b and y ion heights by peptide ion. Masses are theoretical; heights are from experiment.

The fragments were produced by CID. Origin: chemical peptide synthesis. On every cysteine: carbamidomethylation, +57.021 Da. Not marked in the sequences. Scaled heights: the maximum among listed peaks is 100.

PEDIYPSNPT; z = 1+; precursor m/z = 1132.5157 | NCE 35
[
331.161; 2 y(3)
342.130; 5 b(3)
455.214; 3 b(4)
515.246; 84 y(5)
618.277; 28 b(5)
678.309; 40 y(6)
715.330; 5 b(6)
791.393; 4 y(7)
802.362; 10 b(7)
906.420; 2 y(8)
916.405; 100 b(8)
1013.457; 15 b(9)
]

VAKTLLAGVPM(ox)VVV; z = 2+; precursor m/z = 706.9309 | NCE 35
[
299.208; 1 b(3)
513.340; 5 b(5)
549.323; 4 b(11) 2+
560.311; 91 y(5)
598.857; 19 b(12) 2+
621.878; 3 y(12) 2+
626.424; 22 b(6)
648.391; 33 b(13) 2+
657.397; 5 y(13) 2+
659.380; 8 y(6)
697.461; 22 b(7)
716.401; 3 y(7)
754.482; 10 b(8)
787.438; 13 y(8)
853.551; 100 b(9)
900.522; 6 y(9)
1013.606; 1 y(10)
1097.639; 2 b(11)
1114.654; 6 y(11)
1196.707; 6 b(12)
]

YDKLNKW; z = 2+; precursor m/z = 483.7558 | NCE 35
[
205.097; 52 y(1)
279.098; 39 b(2)
333.192; 20 y(2)
344.711; 93 y(5) 2+
381.711; 13 b(6) 2+
402.224; 28 y(6) 2+
407.193; 15 b(3)
447.235; 30 y(3)
520.277; 26 b(4)
560.319; 43 y(4)
634.320; 22 b(5)
688.414; 61 y(5)
762.414; 100 b(6)
803.441; 17 y(6)
]